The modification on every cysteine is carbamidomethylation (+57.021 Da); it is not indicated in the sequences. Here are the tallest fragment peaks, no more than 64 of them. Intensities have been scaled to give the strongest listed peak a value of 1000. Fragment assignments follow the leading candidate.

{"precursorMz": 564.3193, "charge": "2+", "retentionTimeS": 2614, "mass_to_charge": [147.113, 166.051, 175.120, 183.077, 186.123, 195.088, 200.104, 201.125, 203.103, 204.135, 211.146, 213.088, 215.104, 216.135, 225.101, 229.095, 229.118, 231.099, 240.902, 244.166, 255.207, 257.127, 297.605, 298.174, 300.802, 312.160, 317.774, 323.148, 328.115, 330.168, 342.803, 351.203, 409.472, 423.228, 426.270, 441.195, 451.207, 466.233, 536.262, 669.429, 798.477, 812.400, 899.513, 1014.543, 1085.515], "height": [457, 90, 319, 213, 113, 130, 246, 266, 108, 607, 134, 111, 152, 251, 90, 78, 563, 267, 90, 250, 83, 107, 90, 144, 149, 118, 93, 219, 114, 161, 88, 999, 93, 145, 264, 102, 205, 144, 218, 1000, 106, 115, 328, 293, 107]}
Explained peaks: 147.113 (y1 +K) | 244.166 (y2 +P) | 669.429 (y6) | 798.477 (y7 +E) | 899.513 (y8 +T) | 1014.543 (y9 +D) | 229.118 (b2 +ID) | 330.168 (b3 +T) | 312.160 (b3-H2O) | 441.195 (b4-H2O) | 201.125 (a2) | 298.174 (PLS internal) | 426.270 (PLSK internal)
Possible identities: {"IDTEPLSKPK": 0.99}
Elemental formula: C50H86N12O17 | Calculated monoisotopic mass: 1126.6234 Da | Precursor mass error: +0.6 ppm | Cleavages seen: 6 of 9 | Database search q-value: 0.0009 | Source protein: CD2-associated protein (Cd2ap, F1LRS8) | Position in protein: 437-446 | Neutral mass: 1126.624 Da | Stretches of unproven order: P5-K8

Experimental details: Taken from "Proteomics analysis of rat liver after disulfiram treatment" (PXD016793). The sample originates from Rattus norvegicus. Conditions of this sample: strain: Sprague-Dawley; material: liver; treatment: disulfiram; dose: 100 mg/kg body weight; medium: standard diet; time: 12 weeks. Cleaved with trypsin. Instrument: Q Exactive, HCD.